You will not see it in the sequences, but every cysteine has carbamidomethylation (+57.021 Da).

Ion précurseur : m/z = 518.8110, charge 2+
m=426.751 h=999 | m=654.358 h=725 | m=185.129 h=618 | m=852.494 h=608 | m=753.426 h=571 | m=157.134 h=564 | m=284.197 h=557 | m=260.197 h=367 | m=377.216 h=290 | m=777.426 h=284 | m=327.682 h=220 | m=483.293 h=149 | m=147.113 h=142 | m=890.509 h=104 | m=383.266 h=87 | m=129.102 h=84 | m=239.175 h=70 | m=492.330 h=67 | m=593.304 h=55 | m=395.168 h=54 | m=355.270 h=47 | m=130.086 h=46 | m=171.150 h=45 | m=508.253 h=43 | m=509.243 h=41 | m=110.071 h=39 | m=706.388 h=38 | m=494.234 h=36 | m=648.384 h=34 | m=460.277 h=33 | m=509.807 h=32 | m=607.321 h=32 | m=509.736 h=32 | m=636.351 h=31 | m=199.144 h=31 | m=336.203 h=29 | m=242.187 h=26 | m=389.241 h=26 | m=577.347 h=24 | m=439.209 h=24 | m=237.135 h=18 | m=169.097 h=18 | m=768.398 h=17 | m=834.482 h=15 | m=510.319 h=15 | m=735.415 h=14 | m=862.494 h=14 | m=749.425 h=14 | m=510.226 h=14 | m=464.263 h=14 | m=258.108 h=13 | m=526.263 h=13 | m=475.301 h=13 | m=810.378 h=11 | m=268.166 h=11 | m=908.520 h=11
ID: AIVVHGAELK
Confidence: 99%
Mass error: -0.2 ppm
Matched intensity: 92%
Bond coverage: 8 of 9
Measured neutral mass: 1035.607 Da
Stretches of unproven order: H5-G6
Labelled peaks: y1 +K 147.113; y2 +L 260.197; y3 +E 389.241; y4 +A 460.277; y6 +HG 654.358; y6 2+ 327.682; y7 +V 753.426; y7 2+ 377.216; y8 +V 852.494; y8 2+ 426.751; y9 2+ +I 483.293; b2 +AI 185.129; b3 +V 284.197; b4 +V 383.266; b6 +HG 577.347; b7 +A 648.384; b8 +E 777.426; b9 +L 890.509; y1-H2O 129.102; y1-NH3 130.086; y2-H2O 242.187; y6-H2O 636.351; y7-H2O 735.415; y8-H2O 834.482; a2 157.134; a4 355.270; precursor-H2O 2+ 509.807; int VV-CO 171.150; int VV 199.144; int VH 237.135; int GAE 258.108; int VVH 336.203; int HGAE 395.168; imm. H 110.071

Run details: The sample: run type: standard. Precursor fragmentation: HCD. The sample consists of synthetic peptides.